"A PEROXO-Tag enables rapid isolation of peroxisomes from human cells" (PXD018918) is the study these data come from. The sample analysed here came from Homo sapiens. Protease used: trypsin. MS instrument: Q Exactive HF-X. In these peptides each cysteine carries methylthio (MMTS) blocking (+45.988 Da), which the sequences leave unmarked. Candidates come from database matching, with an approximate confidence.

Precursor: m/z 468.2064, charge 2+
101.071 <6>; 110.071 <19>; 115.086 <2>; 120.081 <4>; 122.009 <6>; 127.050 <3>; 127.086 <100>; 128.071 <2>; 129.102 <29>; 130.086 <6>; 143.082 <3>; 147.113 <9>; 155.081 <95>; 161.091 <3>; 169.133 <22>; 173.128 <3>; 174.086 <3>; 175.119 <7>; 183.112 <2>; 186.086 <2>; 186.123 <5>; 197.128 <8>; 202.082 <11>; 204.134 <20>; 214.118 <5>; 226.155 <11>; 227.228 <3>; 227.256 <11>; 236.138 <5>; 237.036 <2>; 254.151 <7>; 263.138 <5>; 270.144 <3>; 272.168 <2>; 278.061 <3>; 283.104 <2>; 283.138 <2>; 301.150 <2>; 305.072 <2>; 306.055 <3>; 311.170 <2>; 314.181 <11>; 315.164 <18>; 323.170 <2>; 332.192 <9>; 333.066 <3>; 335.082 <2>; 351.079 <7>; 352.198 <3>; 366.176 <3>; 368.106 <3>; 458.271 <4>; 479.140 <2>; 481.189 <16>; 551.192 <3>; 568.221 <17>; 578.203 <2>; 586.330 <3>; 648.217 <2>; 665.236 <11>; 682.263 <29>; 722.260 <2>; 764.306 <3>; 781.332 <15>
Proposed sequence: GPVNSCQGK
Est. probability: 0.99
Next best: n/a
Mods: only the fixed ones | Elemental formula: C36H62N12O13S2 | Precursor error: -1.9 ppm | Intensity explained: 82% | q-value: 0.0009 | Source protein: Structural maintenance of chromosomes flexible hinge domain-containing protein 1 (SMCHD1, A6NHR9) | Species: Homo sapiens | Order not shown by the fragments: G1-P2
Fragment ions: imm Q 101.07, a2 127.09, y1-H2O 129.10, y1-NH3 130.09, y1 147.11, b2 155.08, int. PV-CO 169.13, int. NS-CO 174.09, int. QG 186.09, y2-H2O 186.12, int. PV 197.13, int. NS 202.08, y2 204.13, int. VN 214.12, a3 226.16, b3-H2O 236.14, int. SC 237.04, b3 254.15, int. CQ 278.06, int. VNS-H2O 283.14, int. VNS 301.15, int. PVN 311.17, y3-H2O 314.18, y3-NH3 315.16, y3 332.19, int. NSC-H2O 333.07, int. CQG 335.08, int. NSC 351.08, int. NSCQ 479.14, y4 481.19, y5-NH3 551.19, y5 568.22, y6-NH3 665.24, y6 682.26, y7-NH3 764.31, y7 781.33